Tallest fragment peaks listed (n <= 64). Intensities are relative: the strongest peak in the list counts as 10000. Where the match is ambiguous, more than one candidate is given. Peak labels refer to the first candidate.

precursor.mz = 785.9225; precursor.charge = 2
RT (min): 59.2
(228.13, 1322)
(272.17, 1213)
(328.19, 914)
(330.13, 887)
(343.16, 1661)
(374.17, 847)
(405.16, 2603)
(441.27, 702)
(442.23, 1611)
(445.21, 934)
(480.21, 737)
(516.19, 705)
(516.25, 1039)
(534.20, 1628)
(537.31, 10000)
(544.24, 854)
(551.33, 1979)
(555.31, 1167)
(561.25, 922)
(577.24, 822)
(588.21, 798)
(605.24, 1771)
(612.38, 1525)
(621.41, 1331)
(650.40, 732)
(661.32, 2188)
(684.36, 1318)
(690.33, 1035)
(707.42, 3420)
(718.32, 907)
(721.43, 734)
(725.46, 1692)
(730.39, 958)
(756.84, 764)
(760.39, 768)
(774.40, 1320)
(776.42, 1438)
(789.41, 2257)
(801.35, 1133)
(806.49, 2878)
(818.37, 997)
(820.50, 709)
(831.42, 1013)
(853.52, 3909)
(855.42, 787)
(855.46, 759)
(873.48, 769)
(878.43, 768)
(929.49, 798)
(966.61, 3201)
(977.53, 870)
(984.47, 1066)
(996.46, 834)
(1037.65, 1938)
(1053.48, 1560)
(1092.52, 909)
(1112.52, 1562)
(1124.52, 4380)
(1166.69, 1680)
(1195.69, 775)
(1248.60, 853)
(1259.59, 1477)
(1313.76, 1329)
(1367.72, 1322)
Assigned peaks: 853.52 = y7, 966.61 = y8, 405.16 = b3, 1037.65 = y9, 605.24 = b5, 725.46 = y6, 1166.69 = y10, 534.20 = b4, 442.23 = internal EAIQ, 612.38 = y5, 1313.76 = y11, 272.17 = y2, 690.33 = a6, 445.21 = internal PFEA, 718.32 = b6, 374.17 = internal PFE, 577.24 = a5, 516.19 = b4-H2O
Suggested sequence: C[Carbamidomethyl]PFEAIQIINLPR (0.99)
Modifications: carbamidomethylation on C1
Formula: C71H115N19O19S
Calculated monoisotopic mass: 1569.8337 Da
Precursor mass error: -2.1 ppm
Bonds covered: 8 of 12
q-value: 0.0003

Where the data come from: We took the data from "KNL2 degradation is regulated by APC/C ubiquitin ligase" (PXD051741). The sample was taken from Arabidopsis thaliana. Conditions of this sample: extract: IgG bead affinity purification, in-gel tryptic digest. The peptides result from digestion with trypsin. Run on maXis.